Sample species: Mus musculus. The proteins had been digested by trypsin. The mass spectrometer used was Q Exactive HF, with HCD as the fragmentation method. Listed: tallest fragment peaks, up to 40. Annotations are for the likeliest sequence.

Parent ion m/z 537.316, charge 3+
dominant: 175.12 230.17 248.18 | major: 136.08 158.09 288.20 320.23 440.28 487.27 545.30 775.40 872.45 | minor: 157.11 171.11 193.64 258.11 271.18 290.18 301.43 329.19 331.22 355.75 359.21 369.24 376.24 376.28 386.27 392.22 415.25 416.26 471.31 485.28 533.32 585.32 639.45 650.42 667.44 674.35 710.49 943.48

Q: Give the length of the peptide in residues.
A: 12 residues.

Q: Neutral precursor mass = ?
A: Using (m/z − 1.00728) × 3, the mass is 1608.926 Da.

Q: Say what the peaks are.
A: 175.12 -> y1 +R, 288.20 -> y2 +L, 416.26 -> y3 +Q, 545.30 -> y4 +E, 674.35 -> y5 +E, 775.40 -> y6 +T, 872.45 -> y7 +P, 943.48 -> y8 +A, 386.27 -> b1 +[TMT6plex]-R, 193.64 -> b1++, 667.44 -> b4 +API, 533.32 -> b8++, 157.11 -> y1-H2O, 158.09 -> y1-NH3, 271.18 -> y2-NH3, 440.28 -> b2-NH3, 650.42 -> b4-NH3, 639.45 -> a4, 258.11 -> int EQ, 230.17 -> tag ion

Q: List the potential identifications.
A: [TMT6plex]-RAPIAPTEEQLR (99%)

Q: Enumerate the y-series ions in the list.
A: y1, y2, y3, y4, y5, y6, y7 and y8.